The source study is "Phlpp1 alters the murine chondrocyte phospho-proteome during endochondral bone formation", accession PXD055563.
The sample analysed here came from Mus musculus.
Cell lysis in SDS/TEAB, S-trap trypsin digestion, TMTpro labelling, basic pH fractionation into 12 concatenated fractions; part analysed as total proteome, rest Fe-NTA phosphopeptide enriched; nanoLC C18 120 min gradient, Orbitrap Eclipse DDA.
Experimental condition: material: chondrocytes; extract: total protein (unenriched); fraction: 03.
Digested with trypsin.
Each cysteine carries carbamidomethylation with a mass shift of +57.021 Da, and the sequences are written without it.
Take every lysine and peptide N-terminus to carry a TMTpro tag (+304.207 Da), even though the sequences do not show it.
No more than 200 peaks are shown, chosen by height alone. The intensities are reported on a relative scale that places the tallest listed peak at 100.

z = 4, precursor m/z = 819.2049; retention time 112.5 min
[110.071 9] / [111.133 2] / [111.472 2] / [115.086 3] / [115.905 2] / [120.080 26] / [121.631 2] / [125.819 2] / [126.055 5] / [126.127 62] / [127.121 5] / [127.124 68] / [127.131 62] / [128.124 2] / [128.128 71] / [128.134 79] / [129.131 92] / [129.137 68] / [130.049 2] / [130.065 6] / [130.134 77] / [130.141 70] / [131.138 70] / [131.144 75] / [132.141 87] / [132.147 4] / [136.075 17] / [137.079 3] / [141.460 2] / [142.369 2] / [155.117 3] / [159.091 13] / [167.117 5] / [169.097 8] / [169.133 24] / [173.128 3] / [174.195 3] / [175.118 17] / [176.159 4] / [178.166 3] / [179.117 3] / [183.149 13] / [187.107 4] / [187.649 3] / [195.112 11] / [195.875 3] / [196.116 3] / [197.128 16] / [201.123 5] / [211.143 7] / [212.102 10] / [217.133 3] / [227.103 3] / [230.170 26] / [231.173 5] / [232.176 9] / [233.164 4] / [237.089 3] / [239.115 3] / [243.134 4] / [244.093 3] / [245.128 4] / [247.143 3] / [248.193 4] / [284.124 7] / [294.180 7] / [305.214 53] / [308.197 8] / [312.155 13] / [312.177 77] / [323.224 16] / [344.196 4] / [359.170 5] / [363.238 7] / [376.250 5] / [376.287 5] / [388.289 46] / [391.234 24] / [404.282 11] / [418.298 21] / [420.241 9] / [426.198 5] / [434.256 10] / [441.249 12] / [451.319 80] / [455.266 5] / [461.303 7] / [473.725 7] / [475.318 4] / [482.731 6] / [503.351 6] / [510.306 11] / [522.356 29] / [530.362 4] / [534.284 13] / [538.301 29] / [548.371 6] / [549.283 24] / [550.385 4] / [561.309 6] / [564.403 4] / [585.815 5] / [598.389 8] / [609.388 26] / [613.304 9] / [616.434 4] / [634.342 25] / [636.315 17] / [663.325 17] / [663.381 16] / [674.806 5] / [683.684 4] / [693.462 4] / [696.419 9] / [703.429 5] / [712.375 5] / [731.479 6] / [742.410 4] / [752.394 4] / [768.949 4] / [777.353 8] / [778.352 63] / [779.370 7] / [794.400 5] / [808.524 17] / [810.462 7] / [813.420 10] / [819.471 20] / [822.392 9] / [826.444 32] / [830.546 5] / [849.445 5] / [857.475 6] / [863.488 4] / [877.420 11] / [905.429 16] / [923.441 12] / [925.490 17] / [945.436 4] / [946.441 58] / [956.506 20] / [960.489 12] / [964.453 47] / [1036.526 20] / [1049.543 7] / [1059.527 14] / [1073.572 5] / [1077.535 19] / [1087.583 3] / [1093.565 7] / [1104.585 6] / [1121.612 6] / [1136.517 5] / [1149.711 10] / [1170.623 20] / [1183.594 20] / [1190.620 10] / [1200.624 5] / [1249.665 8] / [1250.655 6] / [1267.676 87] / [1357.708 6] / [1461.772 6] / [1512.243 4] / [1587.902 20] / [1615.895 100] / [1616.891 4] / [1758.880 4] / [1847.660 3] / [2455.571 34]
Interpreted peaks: y1 (451.319); y2 (522.356); y3 (609.388); y4 (696.419); y5 (810.462); y6 (925.490); y8 (1121.612); y8^2 (561.309); b1 (434.256); b2 (549.283); b3 (636.315); b4 (822.392); b5 (923.441); b6 (1036.526); b7 (1183.594); b8 (1615.895); y8-NH3 (1104.585); b5-H2O (905.429); a4 (794.400); a8 (1587.902); internal PPV (294.180); internal PVD (312.155); internal PVF (344.196); internal PPPV (391.234); internal PVDN (426.198); internal PPVF (441.249); internal PPPVF (538.301); internal LFK (693.462); F immonium (120.080); W immonium (159.091); tag ion (305.214); reporter ion (126.127); reporter ion (127.121); reporter ion (127.124); reporter ion (127.131); reporter ion (128.124); reporter ion (128.128); reporter ion (128.134); reporter ion (129.131); reporter ion (129.137); reporter ion (130.134); reporter ion (130.141); reporter ion (131.138); reporter ion (131.144); reporter ion (132.141); reporter ion (132.147); b8 iso1 (1616.891)
Suggested sequence: EDSWTLFKPPPVFPVDNSSAK
Confidence in the match: very high, 99%
Elemental formula: C134[13C]21H236N28[15N]6O42; Matched intensity: 54%; Cleavages seen: 15 of 20; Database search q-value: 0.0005; Protein match: FMR1-interacting protein NUFIP2 (Nufip2, Q5F2E7); Protein's organism: Mus musculus; Observed mass: 3272.790 Da